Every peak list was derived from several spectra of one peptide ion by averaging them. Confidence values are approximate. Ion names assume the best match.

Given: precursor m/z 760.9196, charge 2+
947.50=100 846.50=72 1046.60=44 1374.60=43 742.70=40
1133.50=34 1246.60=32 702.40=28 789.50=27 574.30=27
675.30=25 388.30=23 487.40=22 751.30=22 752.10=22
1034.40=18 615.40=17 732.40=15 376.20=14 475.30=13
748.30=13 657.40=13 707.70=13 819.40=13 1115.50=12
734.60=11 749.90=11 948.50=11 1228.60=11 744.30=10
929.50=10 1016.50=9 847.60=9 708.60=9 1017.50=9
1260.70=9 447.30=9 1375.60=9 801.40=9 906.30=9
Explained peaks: 376.20 = b3; 388.30 = y3; 447.30 = a4; 475.30 = b4; 487.40 = y4; 574.30 = b5; 615.40 = y5; 657.40 = b6-H2O; 675.30 = b6; 702.40 = y6; 732.40 = b7; 789.50 = y7; 801.40 = b8-H2O; 819.40 = b8; 846.50 = y8; 847.60 = y8 iso1; 929.50 = y9-H2O; 947.50 = y9; 948.50 = y9 iso1; 1016.50 = b10-H2O; 1034.40 = b10; 1046.60 = y10; 1115.50 = b11-H2O; 1133.50 = b11; 1228.60 = b12-H2O; 1246.60 = b12; 1260.70 = y12; 1374.60 = b13; 1375.60 = b13 iso1
Interpretation: FLDVVTGSSQVLQK (prob. 0.99)
Modifications: none
Calculated monoisotopic mass: 1519.8246 Da
Intensity explained: 80%
From protein: Pentafunctional AROM polypeptide (aro1, Q9P7R0)
Protein positions: 1034-1047
Organism: Schizosaccharomyces pombe
Stretches of unproven order: F1-L2

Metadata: Biological source: Schizosaccharomyces pombe. Spectra were acquired by CID fragmentation. Fragment masses are of low resolution, good to about 0.5 m/z.